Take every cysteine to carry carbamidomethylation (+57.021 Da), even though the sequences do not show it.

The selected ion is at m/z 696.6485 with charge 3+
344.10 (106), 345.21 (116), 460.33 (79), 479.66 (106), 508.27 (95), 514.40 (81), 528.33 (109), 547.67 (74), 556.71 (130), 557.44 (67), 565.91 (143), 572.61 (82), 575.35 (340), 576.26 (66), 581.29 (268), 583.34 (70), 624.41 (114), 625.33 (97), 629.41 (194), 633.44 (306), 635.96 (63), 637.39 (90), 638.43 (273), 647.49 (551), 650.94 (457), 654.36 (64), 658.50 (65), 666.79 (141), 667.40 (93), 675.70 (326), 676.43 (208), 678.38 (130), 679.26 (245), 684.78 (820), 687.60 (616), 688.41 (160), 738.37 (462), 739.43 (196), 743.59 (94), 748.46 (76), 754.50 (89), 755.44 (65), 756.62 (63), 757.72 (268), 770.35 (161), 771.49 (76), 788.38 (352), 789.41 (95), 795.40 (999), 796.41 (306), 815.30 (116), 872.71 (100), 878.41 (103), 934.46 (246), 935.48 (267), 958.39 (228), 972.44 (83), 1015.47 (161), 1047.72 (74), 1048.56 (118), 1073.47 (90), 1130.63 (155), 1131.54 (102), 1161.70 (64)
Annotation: 345.21 = y3 +IGR; 460.33 = y4 +D; 575.35 = y5 +D; 738.37 = y6 +Y; 795.40 = y7 +G; 958.39 = y8 +Y; 1015.47 = y9 +G; 508.27 = y9++; 650.94 = y12++ +PST; 344.10 = b6++; 788.38 = b7 +T; 972.44 = b9 +PS; 1073.47 = b10 +T; 1130.63 = b11 +G; 565.91 = b11++; 647.49 = b12++ +Y; 675.70 = b13++ +G; 872.71 = b16++ +YDD; 770.35 = b7-H2O; 528.33 = b10-H2O++; 638.43 = b12-H2O++; 666.79 = b13-H2O++; 748.46 = b14-H2O++; 576.26 = y5 isotope; 739.43 = y6 isotope; 771.49 = b7-H2O isotope; 789.41 = b7 isotope; 796.41 = y7 isotope; 1131.54 = b11 isotope
Candidate sequences:
- VSDTHFTPSTGYGYDDIGR, 99%
Mods: none
Calculated mass: 2086.9232 Da
Precursor error: +0.2 ppm
Matched intensity: 53%
Source protein: Uncharacterized protein YnbB (ynbB, P94479)
Location: 49-67
Taxon: Bacillus subtilis
Precursor neutral mass: 2086.924 Da
Order taken from the database: V1-F6, P8-S9, I17-R19

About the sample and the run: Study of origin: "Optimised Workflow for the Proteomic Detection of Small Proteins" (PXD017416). The sample originates from Bacillus subtilis subsp. subtilis str. 168. Recorded for this sample: strain: 168 trp+; material: cells; extract: trypsin digest; method: LTQ Orbitrap Elite, CID. The proteins had been digested by trypsin. The technique used to fragment the peptides was CID. Expect fragment mass errors of up to 0.5 m/z.